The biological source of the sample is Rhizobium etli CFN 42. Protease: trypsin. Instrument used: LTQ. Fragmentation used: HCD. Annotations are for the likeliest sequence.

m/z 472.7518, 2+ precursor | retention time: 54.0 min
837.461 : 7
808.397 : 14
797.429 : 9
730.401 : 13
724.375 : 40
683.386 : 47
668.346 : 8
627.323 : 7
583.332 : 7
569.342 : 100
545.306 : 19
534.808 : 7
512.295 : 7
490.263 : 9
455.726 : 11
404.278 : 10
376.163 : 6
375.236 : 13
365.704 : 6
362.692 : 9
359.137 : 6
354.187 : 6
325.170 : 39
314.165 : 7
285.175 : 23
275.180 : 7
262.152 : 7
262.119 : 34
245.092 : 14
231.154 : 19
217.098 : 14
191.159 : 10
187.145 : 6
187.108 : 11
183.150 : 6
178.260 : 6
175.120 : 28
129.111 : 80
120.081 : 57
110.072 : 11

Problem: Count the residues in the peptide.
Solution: It has 8 residues.

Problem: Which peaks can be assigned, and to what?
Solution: 175.120 (y1+ +R); 262.152 (y2+ +S); 375.236 (y3+ +L); 569.342 (y5+ +PP); 285.175 (y5++); 683.386 (y6+ +N); 797.429 (y7+ +N); 262.119 (b2+ +FN); 376.163 (b3+ +N); 245.092 (b2-NH3+); 359.137 (b3-NH3+); 120.081 (immonium F)

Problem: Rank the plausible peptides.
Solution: FNNPPLSR (secure)

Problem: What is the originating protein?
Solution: Probable glycosyl hydrolase, lysozyme protein (RHE_CH01426, Q2KAA7), residues 32 to 39.